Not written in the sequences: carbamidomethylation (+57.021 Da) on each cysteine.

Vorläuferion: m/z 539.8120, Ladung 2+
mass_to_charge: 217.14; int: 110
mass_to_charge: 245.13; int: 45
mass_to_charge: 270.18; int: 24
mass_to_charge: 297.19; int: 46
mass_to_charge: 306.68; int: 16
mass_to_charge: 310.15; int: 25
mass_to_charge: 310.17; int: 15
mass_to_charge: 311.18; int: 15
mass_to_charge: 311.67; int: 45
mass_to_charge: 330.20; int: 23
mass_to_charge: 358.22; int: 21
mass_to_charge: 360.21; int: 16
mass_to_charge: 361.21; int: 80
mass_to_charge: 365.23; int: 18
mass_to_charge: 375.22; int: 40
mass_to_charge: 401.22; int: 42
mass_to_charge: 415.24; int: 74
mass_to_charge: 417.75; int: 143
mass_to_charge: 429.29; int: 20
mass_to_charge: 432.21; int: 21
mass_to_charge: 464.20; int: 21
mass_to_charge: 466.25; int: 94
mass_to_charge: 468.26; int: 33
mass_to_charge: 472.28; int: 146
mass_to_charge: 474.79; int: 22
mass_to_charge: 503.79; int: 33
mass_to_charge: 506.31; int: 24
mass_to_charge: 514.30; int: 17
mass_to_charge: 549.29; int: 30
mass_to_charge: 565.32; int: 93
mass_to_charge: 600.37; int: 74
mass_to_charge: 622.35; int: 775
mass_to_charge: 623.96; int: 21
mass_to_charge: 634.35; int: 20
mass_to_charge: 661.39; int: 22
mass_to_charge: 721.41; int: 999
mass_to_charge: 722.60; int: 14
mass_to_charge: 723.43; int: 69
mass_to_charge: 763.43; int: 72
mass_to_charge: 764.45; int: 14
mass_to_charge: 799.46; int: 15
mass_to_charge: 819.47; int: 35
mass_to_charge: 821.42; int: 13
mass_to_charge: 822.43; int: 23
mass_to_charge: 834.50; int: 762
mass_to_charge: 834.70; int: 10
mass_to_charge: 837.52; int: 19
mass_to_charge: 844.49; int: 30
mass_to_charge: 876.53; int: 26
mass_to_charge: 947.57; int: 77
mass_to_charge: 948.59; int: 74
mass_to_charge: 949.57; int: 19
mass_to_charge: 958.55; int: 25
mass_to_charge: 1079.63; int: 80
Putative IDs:
  MLLVGVHGPR (99%)
PTMs: none; Monoisotopic mass: 1077.6117 Da; Precursor error: -2.1 ppm; Explained intensity: 71%; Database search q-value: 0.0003; Organism: Homo sapiens; Observed mass: 1077.609 Da; Cleavage: one end was not made by the enzyme; Order not fixed by the main ion series: H7-R10
Annotation:
- 217.14: a2
- 245.13: b2
- 311.18: y3-H2O
- 311.67: y6^2
- 358.22: b3
- 361.21: y7^2
- 417.75: y8^2
- 466.25: y4
- 514.30: b5
- 565.32: y5
- 622.35: y6
- 721.41: y7
- 834.50: y8
- 947.57: y9

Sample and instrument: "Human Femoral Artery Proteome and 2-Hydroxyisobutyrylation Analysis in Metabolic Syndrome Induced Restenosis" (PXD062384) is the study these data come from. The sample material stems from Homo sapiens. The study examines how metabolic syndrome relates to restenosis after stenting in peripheral arterial disease, profiling the proteome and lysine 2-hydroxyisobutyrylation (Khib) in human femoral artery tissue. Whole-proteome and Khib-modified peptide analyses were performed on restenotic vessels from patients with and without metabolic syndrome. Cleaved with trypsin. Data acquired on timsTOF Pro. Fragments with a clear isotope pattern were recalculated as singly charged ions.